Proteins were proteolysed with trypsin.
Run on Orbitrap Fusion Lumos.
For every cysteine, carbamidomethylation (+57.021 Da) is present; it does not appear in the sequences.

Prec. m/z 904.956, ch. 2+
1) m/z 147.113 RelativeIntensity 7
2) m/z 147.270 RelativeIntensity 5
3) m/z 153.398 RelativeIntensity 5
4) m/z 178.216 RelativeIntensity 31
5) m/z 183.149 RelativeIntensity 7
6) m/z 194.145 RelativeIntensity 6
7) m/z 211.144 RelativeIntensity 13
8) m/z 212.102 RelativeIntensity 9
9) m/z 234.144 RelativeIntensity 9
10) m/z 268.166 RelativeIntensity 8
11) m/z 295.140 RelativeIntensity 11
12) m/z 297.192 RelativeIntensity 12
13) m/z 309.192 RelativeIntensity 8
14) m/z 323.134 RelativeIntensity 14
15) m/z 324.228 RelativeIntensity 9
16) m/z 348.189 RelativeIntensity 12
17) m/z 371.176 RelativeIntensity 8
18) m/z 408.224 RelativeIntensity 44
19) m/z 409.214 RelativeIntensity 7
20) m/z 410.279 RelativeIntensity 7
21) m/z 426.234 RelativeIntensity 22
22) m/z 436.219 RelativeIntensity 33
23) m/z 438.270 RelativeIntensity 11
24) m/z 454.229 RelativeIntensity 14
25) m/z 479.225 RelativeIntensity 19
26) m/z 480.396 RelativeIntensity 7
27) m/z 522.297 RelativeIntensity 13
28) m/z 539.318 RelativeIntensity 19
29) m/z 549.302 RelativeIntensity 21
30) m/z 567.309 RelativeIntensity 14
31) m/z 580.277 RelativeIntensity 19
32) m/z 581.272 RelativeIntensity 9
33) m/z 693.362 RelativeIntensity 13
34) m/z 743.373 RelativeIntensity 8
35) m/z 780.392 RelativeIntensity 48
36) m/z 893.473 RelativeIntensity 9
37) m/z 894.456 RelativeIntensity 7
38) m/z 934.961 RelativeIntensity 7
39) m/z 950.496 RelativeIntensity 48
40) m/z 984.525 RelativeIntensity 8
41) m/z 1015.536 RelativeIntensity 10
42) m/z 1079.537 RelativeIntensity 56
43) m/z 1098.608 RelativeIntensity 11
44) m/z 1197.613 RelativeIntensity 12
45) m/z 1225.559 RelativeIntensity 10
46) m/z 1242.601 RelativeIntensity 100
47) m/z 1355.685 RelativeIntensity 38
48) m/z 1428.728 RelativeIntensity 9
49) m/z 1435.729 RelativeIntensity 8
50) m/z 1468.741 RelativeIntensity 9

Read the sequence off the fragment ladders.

The precursor is at m/z 904.956, its charge is 2+, and its neutral mass is 1807.897 Da.

y ions: C-terminus first, starting mass water plus a proton (19.018):
y1 147.113: +128.095 = K
y2 234.144: +87.031 = S
y3 348.189: +114.045 = N
y4 479.225: +131.036 = M
y5 580.277: +101.052 = T
y6 693.362: +113.085 = L/I
y7 780.392: +87.030 = S
y8 893.473: +113.081 = L/I
y9 950.496: +57.023 = G
y10 1079.537: +129.041 = E
y11 1242.601: +163.064 = Y
y12 1355.685: +113.084 = L/I
Gap from the last y ion to MH+: 453.22 = residues not identified by this step

b ions read from the N-terminal end; the starting point is a proton (1.007):
b(n) 454.229: +453.222 = residues not identified by this step
b(n) 567.309: +113.080 = L/I

Combined: (453.222 Da)LYEGLSLTMNSK. These steps give only the mass of each gap. L stands for leucine or isoleucine, which have the same mass.

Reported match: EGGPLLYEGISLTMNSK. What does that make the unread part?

EGGPL accounts for the 453.222 gap (calc. 453.222).
Whole peptide: calculated 1807.903 Da, measured 1807.897.

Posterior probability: 99%
Fragment matches:
y1: 147.11
int PL-CO: 183.15
int PL: 211.14
int GGP: 212.10
y2: 234.14
int GPL: 268.17
b4-H2O: 323.13
int PLL: 324.23
y3: 348.19
a5: 426.23
b5-H2O: 436.22
b5: 454.23
y4: 479.23
a6: 539.32
b6-H2O: 549.30
b6: 567.31
y5: 580.28
y6: 693.36
y7: 780.39
y8: 893.47
y9: 950.50
y10: 1079.54
y11: 1242.60
y12: 1355.69